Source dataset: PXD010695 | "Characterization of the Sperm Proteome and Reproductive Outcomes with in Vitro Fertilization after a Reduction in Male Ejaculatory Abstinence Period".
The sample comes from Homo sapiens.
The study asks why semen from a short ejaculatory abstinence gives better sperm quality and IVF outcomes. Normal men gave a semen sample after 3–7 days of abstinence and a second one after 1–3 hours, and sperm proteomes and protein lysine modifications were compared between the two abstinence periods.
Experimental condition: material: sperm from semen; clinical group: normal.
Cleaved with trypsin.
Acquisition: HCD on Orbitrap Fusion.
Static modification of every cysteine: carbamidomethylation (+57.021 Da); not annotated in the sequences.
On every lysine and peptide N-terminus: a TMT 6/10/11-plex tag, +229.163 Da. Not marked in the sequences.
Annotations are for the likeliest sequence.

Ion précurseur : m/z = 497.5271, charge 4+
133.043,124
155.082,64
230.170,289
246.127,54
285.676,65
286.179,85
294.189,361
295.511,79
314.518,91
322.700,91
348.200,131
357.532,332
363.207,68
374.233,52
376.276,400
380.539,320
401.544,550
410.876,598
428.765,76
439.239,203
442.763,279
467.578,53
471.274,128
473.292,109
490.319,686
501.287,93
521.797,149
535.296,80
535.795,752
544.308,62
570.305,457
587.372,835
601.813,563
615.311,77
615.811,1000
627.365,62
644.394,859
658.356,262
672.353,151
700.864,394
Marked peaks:
mz,ion
615.811,b(6)^2
644.394,y(4)
587.372,y(3)
535.795,b(5)^2
490.319,y(2)
410.876,b(6)^3
376.276,y(1)
700.864,b(8)^2
294.189,y(3)^2
357.532,b(5)^3
230.170,intact tag
442.763,b(3)^2
672.353,b(7)^2
471.274,b(4)^2
133.043,immonium C(cam)
473.292,y(2)-NH3
314.518,b(4)^3
322.700,y(4)^2
295.511,b(3)^3
285.676,y(3)-NH3^2
155.082,GP internal
627.365,y(4)-NH3
467.578,b(8)^3
374.233,b(2)^2
Suggested sequence: CKHGECIGPNK (almost certain)
Chemical formula: C76[13C]12H146N21[15N]3O23S2; Bonds covered: 9 of 10; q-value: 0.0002; From protein: Nephronectin (NPNT, Q6UXI9); Protein positions: 64-74; Species: Homo sapiens; Precursor neutral mass: 1986.079 Da; Order not fixed by the main ion series: C1-K2